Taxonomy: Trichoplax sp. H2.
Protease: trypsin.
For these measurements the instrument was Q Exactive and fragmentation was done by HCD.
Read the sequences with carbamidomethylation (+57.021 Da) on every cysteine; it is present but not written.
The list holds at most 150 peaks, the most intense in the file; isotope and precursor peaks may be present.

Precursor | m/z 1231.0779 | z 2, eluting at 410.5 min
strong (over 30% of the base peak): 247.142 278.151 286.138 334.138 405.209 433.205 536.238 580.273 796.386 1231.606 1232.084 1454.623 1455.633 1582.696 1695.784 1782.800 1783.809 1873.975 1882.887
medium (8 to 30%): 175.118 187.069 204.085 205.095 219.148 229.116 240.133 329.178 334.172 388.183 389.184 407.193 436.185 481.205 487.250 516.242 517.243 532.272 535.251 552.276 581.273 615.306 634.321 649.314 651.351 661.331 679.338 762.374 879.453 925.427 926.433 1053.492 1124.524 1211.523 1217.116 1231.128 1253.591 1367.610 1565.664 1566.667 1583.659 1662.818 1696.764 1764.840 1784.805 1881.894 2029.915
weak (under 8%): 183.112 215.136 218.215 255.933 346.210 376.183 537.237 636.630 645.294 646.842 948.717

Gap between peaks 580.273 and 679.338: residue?
The residue mass of valine (V) is 99.068, which matches the gap of 99.065.

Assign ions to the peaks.
187.069 -> GE internal, 205.095 -> b(2), 219.148 -> VF-28 internal, 229.116 -> EV internal, 247.142 -> VF internal, 278.151 -> y(2), 286.138 -> GEV internal, 329.178 -> SLQ internal, 334.138 -> b(3), 334.172 -> FVS internal, 346.210 -> VFV internal, 376.183 -> EVF internal, 389.184 -> y(3)-18, 405.209 -> a(4), 407.193 -> y(3), 433.205 -> b(4), 536.238 -> y(4), 537.237 -> y(4) M+1, 552.276 -> a(5), 580.273 -> b(5), 581.273 -> b(5) M+1, 649.314 -> y(5), 661.331 -> b(6)-18, 679.338 -> b(6), 796.386 -> y(6), 879.453 -> b(8), 925.427 -> y(7), 926.433 -> y(7) M+1, 1053.492 -> y(8), 1124.524 -> y(9), 1367.610 -> y(11), 1454.623 -> y(12), 1455.633 -> y(12) M+1, 1565.664 -> y(13)-17, 1566.667 -> y(13)-17 M+1, 1582.696 -> y(13), 1695.784 -> y(14), 1782.800 -> y(15), 1783.809 -> y(15) M+1, 1784.805 -> y(15) M+2, 1881.894 -> y(16), 1882.887 -> y(16) M+1

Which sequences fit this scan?
FGEVFVSLQSNEAQEFLEEMK (confident, 99%)

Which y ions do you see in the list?
y2, y3, y4, y5, y6, y7, y8, y9, y11, y12, y13, y14, y15 and y16.

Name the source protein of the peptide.
Uncharacterized protein (TRIADDRAFT_17678, B3RIP2, Trichoplax adhaerens), residues 3 to 23.

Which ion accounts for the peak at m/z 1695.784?
m/z 1695.784 represents y(14), namely the last 14 residues (LQSNEAQEFLEEMK), charge 1+.